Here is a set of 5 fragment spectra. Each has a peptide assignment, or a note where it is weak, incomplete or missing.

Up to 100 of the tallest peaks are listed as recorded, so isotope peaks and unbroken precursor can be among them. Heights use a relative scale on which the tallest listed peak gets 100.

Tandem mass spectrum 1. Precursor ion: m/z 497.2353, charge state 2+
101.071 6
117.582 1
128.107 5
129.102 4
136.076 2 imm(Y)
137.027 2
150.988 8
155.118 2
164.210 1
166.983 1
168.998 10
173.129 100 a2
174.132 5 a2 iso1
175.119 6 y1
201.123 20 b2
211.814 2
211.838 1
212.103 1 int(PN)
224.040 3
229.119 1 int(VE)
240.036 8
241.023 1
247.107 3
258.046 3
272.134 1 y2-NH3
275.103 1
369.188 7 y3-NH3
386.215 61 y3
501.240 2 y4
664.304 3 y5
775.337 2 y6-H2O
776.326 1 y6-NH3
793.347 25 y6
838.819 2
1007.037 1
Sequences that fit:
1. TVEYDPNR	almost certain, 99%

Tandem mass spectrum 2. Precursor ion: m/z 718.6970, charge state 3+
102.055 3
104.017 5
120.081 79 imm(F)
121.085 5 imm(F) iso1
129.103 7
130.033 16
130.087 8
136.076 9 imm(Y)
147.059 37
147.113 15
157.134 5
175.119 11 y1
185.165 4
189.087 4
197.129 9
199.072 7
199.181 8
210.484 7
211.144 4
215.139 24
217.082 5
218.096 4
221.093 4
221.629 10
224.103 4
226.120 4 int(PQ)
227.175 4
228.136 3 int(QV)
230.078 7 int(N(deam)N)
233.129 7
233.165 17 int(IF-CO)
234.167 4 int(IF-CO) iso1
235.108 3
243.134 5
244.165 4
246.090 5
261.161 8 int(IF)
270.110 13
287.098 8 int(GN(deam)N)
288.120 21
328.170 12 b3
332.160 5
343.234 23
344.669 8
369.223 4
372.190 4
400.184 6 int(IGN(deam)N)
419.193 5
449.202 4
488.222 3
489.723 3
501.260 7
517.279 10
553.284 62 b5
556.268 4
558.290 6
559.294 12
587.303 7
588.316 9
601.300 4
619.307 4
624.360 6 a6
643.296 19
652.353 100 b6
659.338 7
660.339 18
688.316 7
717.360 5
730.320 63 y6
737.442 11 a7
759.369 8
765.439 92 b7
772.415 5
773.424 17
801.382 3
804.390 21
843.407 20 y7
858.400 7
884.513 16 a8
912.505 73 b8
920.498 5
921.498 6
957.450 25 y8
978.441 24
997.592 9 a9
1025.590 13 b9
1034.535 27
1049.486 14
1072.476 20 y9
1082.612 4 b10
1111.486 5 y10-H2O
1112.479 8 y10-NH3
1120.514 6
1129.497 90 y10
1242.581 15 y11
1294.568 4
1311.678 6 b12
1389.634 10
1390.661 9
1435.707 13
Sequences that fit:
1. RGNPQVIFIGN(deam)NISSSYMR	highly likely, 95%
2. RGNPQVIFIGNN(deam)ISSSYMR	less likely, 5%
These differ only in where the modification sits.

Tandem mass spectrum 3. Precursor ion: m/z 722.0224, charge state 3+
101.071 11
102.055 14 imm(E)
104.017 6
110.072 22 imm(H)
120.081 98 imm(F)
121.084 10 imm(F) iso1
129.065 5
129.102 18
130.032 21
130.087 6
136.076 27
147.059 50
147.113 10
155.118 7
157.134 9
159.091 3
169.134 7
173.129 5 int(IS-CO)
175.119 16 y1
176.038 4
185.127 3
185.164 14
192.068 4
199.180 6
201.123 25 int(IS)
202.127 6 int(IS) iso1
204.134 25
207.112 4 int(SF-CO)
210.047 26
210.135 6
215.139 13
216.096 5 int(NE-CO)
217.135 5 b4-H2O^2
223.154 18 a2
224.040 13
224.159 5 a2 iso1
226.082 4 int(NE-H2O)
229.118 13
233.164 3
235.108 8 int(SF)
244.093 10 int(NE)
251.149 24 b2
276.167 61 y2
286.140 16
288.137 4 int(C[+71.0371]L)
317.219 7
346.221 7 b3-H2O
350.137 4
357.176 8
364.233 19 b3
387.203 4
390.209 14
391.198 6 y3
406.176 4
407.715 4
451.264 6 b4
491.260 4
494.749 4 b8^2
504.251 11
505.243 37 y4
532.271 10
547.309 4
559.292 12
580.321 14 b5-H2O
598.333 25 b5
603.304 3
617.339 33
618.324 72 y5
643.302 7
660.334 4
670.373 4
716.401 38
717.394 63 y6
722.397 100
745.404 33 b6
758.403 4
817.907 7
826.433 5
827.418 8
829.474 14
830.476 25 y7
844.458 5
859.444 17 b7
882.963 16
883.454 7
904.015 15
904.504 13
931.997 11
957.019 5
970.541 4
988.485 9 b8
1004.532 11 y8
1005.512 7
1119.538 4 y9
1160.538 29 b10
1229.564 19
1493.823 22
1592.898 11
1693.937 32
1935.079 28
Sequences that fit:
1. HIISFFNEGDC[+71.0371]LVLNN[+0.9840]TR	about even, 50%
2. HIISFFNEGDC[+71.0371]LVLN[+0.9840]NTR	about even, 40%
These differ only in where the modification sits.

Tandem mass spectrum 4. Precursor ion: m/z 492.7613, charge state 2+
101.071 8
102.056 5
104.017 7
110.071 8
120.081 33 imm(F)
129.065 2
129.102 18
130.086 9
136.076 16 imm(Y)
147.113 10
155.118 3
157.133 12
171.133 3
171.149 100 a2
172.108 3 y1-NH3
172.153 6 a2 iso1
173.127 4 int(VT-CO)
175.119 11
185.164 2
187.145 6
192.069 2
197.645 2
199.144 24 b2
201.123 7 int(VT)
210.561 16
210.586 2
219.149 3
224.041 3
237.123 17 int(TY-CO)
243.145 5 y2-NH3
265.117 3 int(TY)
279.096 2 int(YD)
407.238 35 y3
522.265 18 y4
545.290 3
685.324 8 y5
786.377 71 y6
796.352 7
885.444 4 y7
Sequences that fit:
1. VVTYDFAR(me)	more likely than not, 80%
2. another sequence or form	less likely, 20%

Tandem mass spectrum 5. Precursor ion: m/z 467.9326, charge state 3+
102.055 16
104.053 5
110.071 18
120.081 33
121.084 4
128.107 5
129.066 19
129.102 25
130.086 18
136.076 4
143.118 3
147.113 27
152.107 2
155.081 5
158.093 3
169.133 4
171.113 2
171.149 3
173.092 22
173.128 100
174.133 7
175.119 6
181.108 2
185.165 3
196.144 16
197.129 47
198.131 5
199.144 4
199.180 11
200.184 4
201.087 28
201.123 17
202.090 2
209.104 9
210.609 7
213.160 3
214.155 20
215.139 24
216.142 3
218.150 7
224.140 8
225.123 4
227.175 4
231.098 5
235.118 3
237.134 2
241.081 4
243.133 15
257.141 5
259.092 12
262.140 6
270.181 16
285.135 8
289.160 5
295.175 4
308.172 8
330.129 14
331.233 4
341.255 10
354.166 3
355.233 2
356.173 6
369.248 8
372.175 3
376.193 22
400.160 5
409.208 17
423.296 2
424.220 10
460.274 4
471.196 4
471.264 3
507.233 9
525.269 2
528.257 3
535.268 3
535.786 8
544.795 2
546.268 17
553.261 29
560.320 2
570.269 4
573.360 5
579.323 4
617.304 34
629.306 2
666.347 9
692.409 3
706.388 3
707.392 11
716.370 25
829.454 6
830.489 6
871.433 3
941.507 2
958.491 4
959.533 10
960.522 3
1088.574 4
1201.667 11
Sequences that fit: unassigned

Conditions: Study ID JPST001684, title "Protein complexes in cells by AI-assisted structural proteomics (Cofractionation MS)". Source organism: Bacillus subtilis subsp. subtilis str. 168. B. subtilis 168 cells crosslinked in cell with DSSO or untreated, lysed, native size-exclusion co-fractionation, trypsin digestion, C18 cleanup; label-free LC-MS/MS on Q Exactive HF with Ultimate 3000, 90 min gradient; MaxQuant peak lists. Protease: trypsin.